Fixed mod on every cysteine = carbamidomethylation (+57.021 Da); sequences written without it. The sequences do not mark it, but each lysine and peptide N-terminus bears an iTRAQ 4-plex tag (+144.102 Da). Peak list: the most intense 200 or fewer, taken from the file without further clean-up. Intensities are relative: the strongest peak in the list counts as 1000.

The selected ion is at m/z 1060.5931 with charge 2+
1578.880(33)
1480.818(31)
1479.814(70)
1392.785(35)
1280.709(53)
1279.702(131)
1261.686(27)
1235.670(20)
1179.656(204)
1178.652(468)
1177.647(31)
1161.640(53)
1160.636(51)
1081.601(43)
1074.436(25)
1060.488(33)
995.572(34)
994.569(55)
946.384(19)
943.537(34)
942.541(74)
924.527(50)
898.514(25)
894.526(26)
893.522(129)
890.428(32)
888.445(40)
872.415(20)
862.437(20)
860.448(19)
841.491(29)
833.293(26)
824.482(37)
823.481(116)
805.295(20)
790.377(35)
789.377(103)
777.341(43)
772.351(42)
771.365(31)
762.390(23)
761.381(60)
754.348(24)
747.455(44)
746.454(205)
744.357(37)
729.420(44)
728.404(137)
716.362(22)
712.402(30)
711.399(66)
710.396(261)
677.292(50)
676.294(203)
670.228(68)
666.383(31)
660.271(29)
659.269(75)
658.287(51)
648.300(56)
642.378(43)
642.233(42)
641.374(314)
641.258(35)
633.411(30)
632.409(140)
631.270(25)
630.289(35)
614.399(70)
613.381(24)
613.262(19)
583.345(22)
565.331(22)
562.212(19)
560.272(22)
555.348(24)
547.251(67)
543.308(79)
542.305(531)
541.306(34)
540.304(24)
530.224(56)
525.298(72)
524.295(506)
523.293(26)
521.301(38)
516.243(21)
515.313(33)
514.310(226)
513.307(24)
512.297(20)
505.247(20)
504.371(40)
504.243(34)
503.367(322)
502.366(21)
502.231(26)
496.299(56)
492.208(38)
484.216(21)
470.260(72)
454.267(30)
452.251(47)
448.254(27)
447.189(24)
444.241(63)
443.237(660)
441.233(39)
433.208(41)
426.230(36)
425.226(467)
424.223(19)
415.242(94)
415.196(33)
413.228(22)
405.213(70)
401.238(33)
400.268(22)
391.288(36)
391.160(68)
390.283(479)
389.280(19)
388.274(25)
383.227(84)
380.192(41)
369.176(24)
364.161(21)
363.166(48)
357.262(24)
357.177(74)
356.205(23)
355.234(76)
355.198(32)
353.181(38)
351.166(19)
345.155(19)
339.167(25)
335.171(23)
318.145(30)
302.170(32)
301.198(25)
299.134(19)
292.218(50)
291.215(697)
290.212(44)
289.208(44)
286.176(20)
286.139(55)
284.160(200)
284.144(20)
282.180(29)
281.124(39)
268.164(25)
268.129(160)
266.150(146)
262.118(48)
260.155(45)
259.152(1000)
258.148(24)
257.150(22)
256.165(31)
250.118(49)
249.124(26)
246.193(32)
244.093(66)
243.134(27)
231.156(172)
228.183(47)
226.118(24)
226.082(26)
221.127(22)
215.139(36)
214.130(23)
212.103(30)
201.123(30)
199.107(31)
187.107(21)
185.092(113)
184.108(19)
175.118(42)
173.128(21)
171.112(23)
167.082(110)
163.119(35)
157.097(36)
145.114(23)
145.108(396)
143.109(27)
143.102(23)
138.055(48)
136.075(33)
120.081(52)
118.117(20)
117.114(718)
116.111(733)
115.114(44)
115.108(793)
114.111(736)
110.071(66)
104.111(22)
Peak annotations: 114.11 reporter, 115.11 reporter, 115.11 reporter, 116.11 reporter, 117.11 reporter, 118.12 reporter isotope, 120.08 imm F, 145.11 tag ion, 157.10 internal PS-28, 167.08 internal PS-18, 171.11 internal TP-28, 173.13 internal SL-28, 185.09 internal PS, 187.11 internal SV, 199.11 internal TP, 201.12 internal SL, 215.14 internal LT, 221.13 internal TF-28, 226.08 internal NE-18, 231.16 a1, 243.13 internal EL, 244.09 internal NE, 249.12 internal TF, 259.15 b1, 260.16 b1 isotope, 262.12 internal FN, 266.15 internal PSV-18, 268.13 internal TPS-18, 268.16 internal SVV-18, 284.16 internal PSV, 286.14 internal TPS, 286.18 internal SVV, 291.22 y1, 292.22 y1 isotope, 302.17 internal SLT, 339.17 internal NEL-18, 345.16 internal TFN-18, 357.18 internal NEL, 363.17 internal TFN, 383.23 internal PSVV, 390.28 y2, 391.16 internal FNE, 391.29 y2 isotope, 401.24 internal VSLT, 415.24 a3, 425.23 b3-18, 426.23 b3-18 isotope, 433.21 internal PSTF, 443.24 b3, 444.24 b3 isotope, 470.26 internal PSVVS, 492.21 internal TFNE, 503.37 y3, 504.24 internal FNEL, 504.37 y3 isotope, 505.25 internal FNEL isotope, 514.31 a4, 515.31 a4 isotope, 524.30 b4-18, 525.30 b4-18 isotope, 541.31 y8^2, 542.31 b4, 543.31 b4 isotope, 547.25 internal PSTFN, 583.35 internal PSVVSL, 613.38 a5, 614.40 y4-18, 632.41 y4, 633.41 y4 isotope, 641.37 b5, 642.38 b5 isotope, 676.29 internal PSTFNE, 677.29 internal PSTFNE isotope, 710.40 b6-18, 711.40 b6-18 isotope, 712.40 b6-18 2nd isotope, 728.40 b6, 729.42 y5-17, 746.45 y5, 747.46 y5 isotope, 823.48 b7-18, 824.48 b7-18 isotope, 841.49 b7, 893.52 y6, 894.53 y6 isotope, 924.53 b8-18, 942.54 b8, 943.54 b8 isotope, 994.57 y7, 995.57 y7 isotope, 1081.60 y8, 1160.64 y9-18, 1161.64 y9-18 isotope, 1178.65 y9, 1179.66 y9 isotope, 1261.69 y10-18, 1279.70 y10, 1280.71 y10 isotope, 1392.79 y11, 1479.81 y12, 1480.82 y12 isotope, 1578.88 y13
Top candidate: NPSVVSLTPSTFNELVK - very high
Mods: only the fixed ones | Elemental formula: C90[13C]6H158N22[15N]2O29 | Monoisotopic mass: 2119.1769 Da | Precursor mass error: -2.5 ppm | Explained intensity: 82% | Bonds covered: 15 of 16 | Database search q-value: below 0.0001 | Precursor neutral mass: 2119.172 Da

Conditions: Species of origin: Mus musculus. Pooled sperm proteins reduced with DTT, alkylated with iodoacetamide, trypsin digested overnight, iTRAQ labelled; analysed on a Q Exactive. Conditions of this sample: material: sperm; itraq mix: Cmtm4 knockout and wild type. Digestion enzyme: trypsin. Instrument for these spectra: Q Exactive.